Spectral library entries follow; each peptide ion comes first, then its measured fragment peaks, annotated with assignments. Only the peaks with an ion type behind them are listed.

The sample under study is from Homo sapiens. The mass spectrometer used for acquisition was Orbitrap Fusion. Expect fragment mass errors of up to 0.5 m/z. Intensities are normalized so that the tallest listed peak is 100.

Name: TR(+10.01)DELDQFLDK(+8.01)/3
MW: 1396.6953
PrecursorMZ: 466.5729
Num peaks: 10
155.08 48 y_1
251.13 38 b_2-NH3
268.20 17 b_2
270.11 64 y_2
383.20 71 y_3 or b_3
512.21 100 b_4
530.26 28 y_4
625.28 28 b_5
740.30 32 b_6
741.32 15 b_6 13C
Estimated confidence: very high, 99%

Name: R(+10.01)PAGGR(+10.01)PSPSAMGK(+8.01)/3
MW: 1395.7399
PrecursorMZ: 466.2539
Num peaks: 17
137.12 100 y_1-H2O
155.08 29 y_1
194.13 26 y_2-H2O
212.14 39 y_2
308.20 12 b_6^2
414.17 7 y_4
449.23 9 b_5
460.54 12 precursor-H2O^3
483.22 18 y_5-H2O or b_10-H2O^2
492.13 20 b_10^2
518.79 15 b_11-H2O^2
527.95 57 b_11^2
593.41 25 b_12^2
597.30 10 b_6-H2O
598.45 16 y_6
615.69 12 y_13^2 or b_6
621.93 32 b_13^2
Estimated confidence: very high, 99%

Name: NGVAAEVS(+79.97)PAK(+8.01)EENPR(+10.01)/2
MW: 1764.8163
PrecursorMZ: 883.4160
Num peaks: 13
155.08 9 b_2-NH3
185.16 23 y_1
264.12 9 y_2-H2O
282.14 100 y_2
654.35 6 y_5
699.39 10 y_13-H3PO4^2
748.46 12 y_13^2
817.48 18 y_15-H2O^2
834.81 30 precursor-H3PO4^2
861.40 9 y_7
874.39 18 precursor-H2O^2
958.45 9 y_8
1126.41 6 y_10-H3PO4
Estimated confidence: very high, 99%

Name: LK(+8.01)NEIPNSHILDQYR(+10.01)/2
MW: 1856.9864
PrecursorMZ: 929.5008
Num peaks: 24
185.09 6 y_1
250.18 7 b_2
346.24 3 b_3-H2O
364.23 5 b_3
458.23 4 y_3-H2O
465.25 4 a_4
475.26 5 b_4-H2O
476.26 23 y_3 or b_4-NH3
493.27 15 b_4
494.29 4 b_4 13C
521.32 9 y_8^2 or b_9^2
589.36 4 b_5-NH3
591.23 5 y_4
606.42 8 b_5
704.35 6 y_5
954.42 5 y_7
955.43 3 y_7 13C
1155.49 5 y_9
1156.52 3 y_9 13C
1234.55 5 y_10-H2O
1235.53 7 y_10-NH3
1236.58 4 y_10-NH3 13C
1252.56 100 y_10
1253.53 79 y_10 13C
Estimated confidence: very high, 99%

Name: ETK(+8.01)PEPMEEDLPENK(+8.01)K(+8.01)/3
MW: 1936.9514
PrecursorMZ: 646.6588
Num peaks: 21
155.10 9 y_1
213.10 13 b_2-H2O
316.23 33 y_5^2
405.27 17 y_3
446.25 14 b_4-H2O
575.30 36 b_5-H2O
613.31 13 y_5-H2O
631.36 100 y_5
632.37 34 y_5 13C
672.32 24 b_6-H2O
744.42 23 y_6
786.46 10 y_13^2
803.33 20 b_7-H2O
859.43 22 y_7
932.38 11 b_8-H2O
988.51 16 y_8
1117.49 19 y_9
1118.52 10 y_9 13C
1194.44 17 b_10
1195.54 10 b_10 13C
1345.59 11 y_11
Estimated confidence: very high, 99%